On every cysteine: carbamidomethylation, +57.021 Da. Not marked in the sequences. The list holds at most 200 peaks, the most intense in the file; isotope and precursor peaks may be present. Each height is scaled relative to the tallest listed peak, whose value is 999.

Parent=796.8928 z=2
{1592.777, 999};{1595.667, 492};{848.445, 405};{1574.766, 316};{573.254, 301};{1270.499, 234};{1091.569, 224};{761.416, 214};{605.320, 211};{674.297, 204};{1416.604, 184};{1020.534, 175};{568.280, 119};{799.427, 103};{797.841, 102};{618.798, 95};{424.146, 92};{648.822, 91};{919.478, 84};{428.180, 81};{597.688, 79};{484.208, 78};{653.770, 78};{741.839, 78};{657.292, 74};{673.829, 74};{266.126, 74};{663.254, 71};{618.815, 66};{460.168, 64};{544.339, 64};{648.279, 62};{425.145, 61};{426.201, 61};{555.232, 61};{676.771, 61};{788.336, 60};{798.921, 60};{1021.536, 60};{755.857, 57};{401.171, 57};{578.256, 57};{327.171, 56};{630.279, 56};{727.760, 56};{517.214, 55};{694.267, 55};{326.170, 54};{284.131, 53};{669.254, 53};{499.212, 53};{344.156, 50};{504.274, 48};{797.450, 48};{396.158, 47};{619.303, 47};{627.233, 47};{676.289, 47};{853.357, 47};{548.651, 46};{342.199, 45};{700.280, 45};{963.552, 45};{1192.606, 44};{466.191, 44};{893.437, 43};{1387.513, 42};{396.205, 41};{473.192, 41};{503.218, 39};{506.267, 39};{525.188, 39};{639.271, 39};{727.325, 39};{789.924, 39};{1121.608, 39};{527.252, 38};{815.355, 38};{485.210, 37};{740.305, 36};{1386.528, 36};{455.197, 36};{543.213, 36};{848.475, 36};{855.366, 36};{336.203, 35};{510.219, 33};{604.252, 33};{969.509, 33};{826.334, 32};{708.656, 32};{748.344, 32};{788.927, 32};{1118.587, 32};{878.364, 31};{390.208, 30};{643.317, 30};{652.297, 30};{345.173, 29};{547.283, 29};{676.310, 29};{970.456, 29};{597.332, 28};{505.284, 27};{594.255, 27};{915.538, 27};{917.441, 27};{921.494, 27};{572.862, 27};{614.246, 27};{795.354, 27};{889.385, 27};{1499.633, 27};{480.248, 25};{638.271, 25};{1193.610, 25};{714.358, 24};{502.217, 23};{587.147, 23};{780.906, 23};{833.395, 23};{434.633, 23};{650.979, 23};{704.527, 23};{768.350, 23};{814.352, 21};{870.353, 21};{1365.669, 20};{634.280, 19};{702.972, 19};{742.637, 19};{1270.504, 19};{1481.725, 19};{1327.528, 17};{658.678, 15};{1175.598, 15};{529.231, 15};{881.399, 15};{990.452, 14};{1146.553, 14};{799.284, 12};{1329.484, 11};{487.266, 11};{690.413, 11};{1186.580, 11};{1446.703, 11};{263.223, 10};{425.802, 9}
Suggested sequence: IDGDTATASGVTTLDR
Confidence: 0.99
Competing matches: none
Modified residues: none | Mass error: +1.3 ppm | Share of listed intensity explained: 36% | Bond coverage: 9 of 15 | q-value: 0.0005 | Protein match: YceI/cytochrome b561 periplasmic protein (CCNA_03502, A0A0H3CF39) | Residues: 381-396 | Protein's organism: Caulobacter vibrioides | Stretches of unproven order: I1-D4, T13-R16
Fragment matches:
internal TATA: 345.17
b4: 401.17
b5-H2O: 484.21
b5-H2O+i: 485.21
b5: 502.22
y4: 504.27
b6-H2O: 555.23
b6: 573.25
y5: 605.32
y14-H2O(2+): 673.83
b7: 674.30
b8-H2O: 727.33
y7: 761.42
b9-H2O: 814.35
y8: 848.45
b10: 889.39
y9: 919.48
b11-H2O: 970.46
y10: 1020.53
y10+i: 1021.54
y11: 1091.57
y12-NH3: 1175.60
y12: 1192.61
y12+i: 1193.61
p: 1592.78

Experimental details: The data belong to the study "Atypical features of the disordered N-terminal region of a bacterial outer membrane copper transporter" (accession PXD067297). Species: Caulobacter vibrioides NA1000. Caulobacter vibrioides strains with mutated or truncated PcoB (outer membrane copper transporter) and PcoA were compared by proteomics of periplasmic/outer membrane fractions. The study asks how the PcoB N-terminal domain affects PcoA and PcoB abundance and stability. Conditions of this sample: strain: NA1000; medium: PYE. The peptides come from proteins digested with trypsin. The data come from timsTOF Pro.